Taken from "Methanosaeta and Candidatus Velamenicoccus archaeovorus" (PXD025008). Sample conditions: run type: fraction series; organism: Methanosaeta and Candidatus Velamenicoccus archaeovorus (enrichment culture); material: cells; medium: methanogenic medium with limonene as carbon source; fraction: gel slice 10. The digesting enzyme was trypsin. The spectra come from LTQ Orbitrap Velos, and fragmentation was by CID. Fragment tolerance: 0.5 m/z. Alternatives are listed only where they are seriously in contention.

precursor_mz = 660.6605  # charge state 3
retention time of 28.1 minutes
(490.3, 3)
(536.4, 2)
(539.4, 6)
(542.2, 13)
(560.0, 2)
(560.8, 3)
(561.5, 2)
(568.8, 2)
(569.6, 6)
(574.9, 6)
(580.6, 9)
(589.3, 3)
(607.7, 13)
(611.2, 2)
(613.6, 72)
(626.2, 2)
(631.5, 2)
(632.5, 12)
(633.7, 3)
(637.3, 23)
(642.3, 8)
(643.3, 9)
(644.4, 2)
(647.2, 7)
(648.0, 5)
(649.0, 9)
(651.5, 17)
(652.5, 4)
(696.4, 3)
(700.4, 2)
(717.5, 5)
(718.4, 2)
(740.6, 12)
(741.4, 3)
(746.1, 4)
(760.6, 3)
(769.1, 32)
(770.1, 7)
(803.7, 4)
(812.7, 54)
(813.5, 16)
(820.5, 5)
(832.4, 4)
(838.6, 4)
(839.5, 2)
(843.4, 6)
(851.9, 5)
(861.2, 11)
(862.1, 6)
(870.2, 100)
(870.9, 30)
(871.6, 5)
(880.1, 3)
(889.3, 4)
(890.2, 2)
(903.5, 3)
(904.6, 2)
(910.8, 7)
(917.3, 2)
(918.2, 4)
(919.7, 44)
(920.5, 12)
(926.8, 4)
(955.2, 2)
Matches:
  AAVDSGWRPHADQVGQTGK (99%)
Modified residues: none | Calculated monoisotopic mass: 1978.9609 Da | Precursor error: -0.6 ppm | Backbone bonds with an ion: 12 of 18 | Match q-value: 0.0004 | Precursor neutral mass: 1978.960 Da | Residues whose order the peaks leave open: W7-R8, P9-H10, G15-K19
Fragment matches: 490.3 = y5; 542.2 = y15^3+; 580.6 = y16^3+; 589.3 = y6; 613.6 = y17^3+; 632.5 = b12^2+; 637.3 = y18^3+; 717.5 = y7; 718.4 = y7 isotope; 740.6 = y13^2+; 769.1 = y14^2+; 812.7 = y15^2+; 832.4 = y8; 843.4 = b8; 870.2 = y16^2+; 903.5 = y9; 919.7 = y17^2+